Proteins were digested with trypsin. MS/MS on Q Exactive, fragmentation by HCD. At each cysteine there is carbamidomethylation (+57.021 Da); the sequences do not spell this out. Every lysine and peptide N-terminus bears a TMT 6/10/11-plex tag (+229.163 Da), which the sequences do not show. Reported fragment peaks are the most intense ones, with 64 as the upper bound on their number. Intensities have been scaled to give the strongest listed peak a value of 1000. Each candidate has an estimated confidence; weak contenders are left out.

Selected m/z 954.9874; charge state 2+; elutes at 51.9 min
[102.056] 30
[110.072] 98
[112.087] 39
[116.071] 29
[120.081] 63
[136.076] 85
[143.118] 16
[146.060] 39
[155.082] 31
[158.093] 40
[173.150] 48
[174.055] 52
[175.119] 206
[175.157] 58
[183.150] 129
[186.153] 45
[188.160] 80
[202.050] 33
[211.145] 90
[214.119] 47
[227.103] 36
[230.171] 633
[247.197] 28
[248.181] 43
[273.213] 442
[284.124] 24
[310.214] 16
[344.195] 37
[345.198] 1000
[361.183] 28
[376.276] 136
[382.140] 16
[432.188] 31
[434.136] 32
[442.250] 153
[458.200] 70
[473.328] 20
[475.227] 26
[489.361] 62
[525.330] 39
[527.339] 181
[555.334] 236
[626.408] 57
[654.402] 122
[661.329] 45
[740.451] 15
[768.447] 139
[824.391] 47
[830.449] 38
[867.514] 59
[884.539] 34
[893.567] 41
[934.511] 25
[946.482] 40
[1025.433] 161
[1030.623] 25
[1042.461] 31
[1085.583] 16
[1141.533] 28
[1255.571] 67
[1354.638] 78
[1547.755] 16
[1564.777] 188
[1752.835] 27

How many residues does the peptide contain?
Residue count: 14.

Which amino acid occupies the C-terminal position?
R, arginine.

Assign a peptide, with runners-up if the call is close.
  DPIVNVW[+31.9898]YSVNGER (confidence 90%)

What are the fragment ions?
102.056 (imm(E)); 112.087 (imm(R-NH3)); 136.076 (imm(Y)); 158.093 (y1-NH3); 175.119 (y1); 183.150 (internal-PI-CO); 211.145 (internal-PI); 214.119 (internal-VN); 230.171 (cleaved tag); 310.214 (internal-PIV); 345.198 (b1); 361.183 (y3); 382.140 (internal-W[+31.9898]Y); 432.188 (internal-NVW[+31.9898]); 442.250 (b2); 458.200 (y4-NH3); 475.227 (y4); 527.339 (a3); 555.334 (b3); 626.408 (a4); 654.402 (b4); 661.329 (y6); 740.451 (a5); 768.447 (b5); 824.391 (y7); 867.514 (b6); 946.482 (p-NH3++); 1025.433 (y8-NH3); 1042.461 (y8); 1085.583 (b7); 1141.533 (y9); 1255.571 (y10); 1354.638 (y11); 1547.755 (y13-NH3); 1564.777 (y13)